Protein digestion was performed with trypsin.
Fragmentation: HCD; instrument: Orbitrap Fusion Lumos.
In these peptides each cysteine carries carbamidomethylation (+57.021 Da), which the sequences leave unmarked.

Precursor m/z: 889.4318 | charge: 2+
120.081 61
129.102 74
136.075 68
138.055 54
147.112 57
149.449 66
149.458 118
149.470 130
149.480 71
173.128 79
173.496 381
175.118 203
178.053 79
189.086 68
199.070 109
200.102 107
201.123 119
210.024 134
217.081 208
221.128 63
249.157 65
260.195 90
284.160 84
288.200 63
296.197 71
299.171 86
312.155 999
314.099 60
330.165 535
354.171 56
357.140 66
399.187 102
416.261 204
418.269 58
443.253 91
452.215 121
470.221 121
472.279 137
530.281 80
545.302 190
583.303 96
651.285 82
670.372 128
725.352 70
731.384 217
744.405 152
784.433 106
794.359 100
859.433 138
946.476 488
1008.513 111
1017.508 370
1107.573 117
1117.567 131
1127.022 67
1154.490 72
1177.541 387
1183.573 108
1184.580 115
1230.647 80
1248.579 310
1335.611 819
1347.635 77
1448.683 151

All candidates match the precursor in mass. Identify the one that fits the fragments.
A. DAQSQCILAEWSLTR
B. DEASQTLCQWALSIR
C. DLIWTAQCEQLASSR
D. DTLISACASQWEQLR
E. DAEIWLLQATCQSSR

Which one? D, DTLISACASQWEQLR. b and y ions with a match: 1 for A, 2 for B, 1 for C, 16 for D and 1 for E.

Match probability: 99%
Interpreted peaks: [(173.128, "int(IS-CO)"), (175.118, "y1"), (189.086, "a2"), (199.070, "b2-H2O"), (201.123, "int(IS)"), (217.081, "b2"), (288.200, "y2"), (312.155, "b3-H2O"), (330.165, "b3"), (416.261, "y3"), (443.253, "b4"), (530.281, "b5"), (545.302, "y4"), (583.303, "b6-H2O"), (731.384, "y5"), (859.433, "y6"), (946.476, "y7"), (1017.508, "y8"), (1177.541, "y9"), (1248.579, "y10"), (1335.611, "y11"), (1448.683, "y12")]